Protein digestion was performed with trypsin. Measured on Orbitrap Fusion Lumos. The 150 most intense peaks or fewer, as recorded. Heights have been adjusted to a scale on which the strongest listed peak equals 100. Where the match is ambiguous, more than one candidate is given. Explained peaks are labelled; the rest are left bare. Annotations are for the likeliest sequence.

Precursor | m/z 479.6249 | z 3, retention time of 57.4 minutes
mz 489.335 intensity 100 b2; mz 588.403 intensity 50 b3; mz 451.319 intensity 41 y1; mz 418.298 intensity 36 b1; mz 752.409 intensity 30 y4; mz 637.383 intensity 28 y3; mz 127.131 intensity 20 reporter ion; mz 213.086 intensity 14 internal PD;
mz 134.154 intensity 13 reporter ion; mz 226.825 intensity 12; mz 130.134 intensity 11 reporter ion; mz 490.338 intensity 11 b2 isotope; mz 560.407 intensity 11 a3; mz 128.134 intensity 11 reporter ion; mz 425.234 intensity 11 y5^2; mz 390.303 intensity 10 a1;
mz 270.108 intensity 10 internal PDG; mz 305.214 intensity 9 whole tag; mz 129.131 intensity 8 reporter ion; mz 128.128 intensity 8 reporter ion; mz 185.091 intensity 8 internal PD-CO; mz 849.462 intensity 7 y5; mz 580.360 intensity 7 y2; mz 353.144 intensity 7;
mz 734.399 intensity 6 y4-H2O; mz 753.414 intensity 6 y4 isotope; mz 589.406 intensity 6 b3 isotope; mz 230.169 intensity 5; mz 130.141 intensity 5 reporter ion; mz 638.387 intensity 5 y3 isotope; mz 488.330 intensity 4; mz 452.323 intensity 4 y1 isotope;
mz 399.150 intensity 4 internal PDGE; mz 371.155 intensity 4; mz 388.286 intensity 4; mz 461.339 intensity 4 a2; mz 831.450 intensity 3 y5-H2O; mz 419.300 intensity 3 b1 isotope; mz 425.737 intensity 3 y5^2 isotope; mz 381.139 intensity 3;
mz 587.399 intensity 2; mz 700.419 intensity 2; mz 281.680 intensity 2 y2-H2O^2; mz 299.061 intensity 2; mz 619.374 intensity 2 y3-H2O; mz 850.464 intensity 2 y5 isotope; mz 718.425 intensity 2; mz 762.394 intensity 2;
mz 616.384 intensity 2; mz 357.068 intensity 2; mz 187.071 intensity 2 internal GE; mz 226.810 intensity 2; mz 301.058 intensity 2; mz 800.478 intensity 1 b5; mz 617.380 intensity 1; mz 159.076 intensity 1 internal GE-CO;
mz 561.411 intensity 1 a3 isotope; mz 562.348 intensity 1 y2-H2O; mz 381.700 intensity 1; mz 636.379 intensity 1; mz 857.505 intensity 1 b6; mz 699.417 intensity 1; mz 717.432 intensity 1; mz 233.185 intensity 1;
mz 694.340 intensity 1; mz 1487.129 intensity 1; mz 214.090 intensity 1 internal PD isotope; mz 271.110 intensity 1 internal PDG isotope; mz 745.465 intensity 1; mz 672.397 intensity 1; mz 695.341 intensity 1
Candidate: (+304.21)-IAVPDGEK(+304.21) [99%]
Chemical formula: C52[13C]14H111N11[15N]4O19
Precursor error: -0.2 ppm
Intensity explained: 89%
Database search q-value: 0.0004
Measured neutral mass: 1435.853 Da
Order not shown by the fragments: none